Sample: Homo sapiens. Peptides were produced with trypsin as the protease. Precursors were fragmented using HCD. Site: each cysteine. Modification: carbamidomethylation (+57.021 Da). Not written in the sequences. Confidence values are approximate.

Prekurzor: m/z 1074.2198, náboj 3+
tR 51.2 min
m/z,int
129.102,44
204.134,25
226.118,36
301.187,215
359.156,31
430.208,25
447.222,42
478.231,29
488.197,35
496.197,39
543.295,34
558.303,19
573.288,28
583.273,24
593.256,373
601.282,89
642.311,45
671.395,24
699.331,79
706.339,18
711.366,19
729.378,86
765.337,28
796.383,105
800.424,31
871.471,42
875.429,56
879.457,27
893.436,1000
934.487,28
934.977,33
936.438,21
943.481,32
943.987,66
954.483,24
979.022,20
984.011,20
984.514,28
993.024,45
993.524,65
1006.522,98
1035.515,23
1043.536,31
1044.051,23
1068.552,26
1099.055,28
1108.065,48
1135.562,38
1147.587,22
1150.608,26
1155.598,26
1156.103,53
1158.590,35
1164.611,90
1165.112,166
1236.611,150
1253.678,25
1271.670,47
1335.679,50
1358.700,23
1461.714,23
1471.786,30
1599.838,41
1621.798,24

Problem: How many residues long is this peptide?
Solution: Peptide length = 30 residues.

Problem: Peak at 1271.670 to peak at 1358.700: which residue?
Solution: Between the peaks lies a gap of 87.030, matching serine (S), for which the residue mass is 87.032.

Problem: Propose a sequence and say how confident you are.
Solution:
- DKDEIKPQGFISLQGTQVTELPPGPEDPGK, 99%

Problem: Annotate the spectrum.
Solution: y2+ = 204.134 | y3+ = 301.187 | y6+ = 642.311 | y7+ = 699.331 | y8+ = 796.383 | y9+ = 893.436 | y9++ = 447.222 | y10+ = 1006.522 | y11+ = 1135.562 | y12+ = 1236.611 | y13+ = 1335.679 | y16+ = 1621.798 | y17++ = 875.429 | b3+ = 359.156 | b4+ = 488.197 | b5+ = 601.282 | b6+ = 729.378 | b8+ = 954.483 | b10+ = 1158.590 | b11+ = 1271.670 | b12+ = 1358.700 | b13+ = 1471.786 | b14+ = 1599.838 | b14++ = 800.424 | b16++ = 879.457 | b17++ = 943.481 | b18++ = 993.024 | b19++ = 1043.536 | b20++ = 1108.065 | b21++ = 1164.611 | y1-H2O+ = 129.102 | b2-H2O+ = 226.118 | b5-H2O+ = 583.273 | b6-H2O+ = 711.366 | b17-H2O++ = 934.487 | b17-NH3++ = 934.977 | b18-H2O++ = 984.011 | b18-NH3++ = 984.514 | b20-H2O++ = 1099.055 | b21-H2O++ = 1155.598 | b21-NH3++ = 1156.103 | a5+ = 573.288 | parent-NH3+++ = 1068.552 | int. PQGF = 430.208 | int. PPGPE = 478.231 | int. PQGFI = 543.295 | int. PPGPED = 593.256 | b17++ M+1 = 943.987 | b18++ M+1 = 993.524 | b21++ M+1 = 1165.112

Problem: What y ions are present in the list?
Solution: y2, y3, y6, y7, y8, y9, y10, y11, y12, y13, y16 and y17.

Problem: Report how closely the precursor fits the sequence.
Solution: The theoretical m/z is 1074.2173, which gives an error of +2.4 ppm.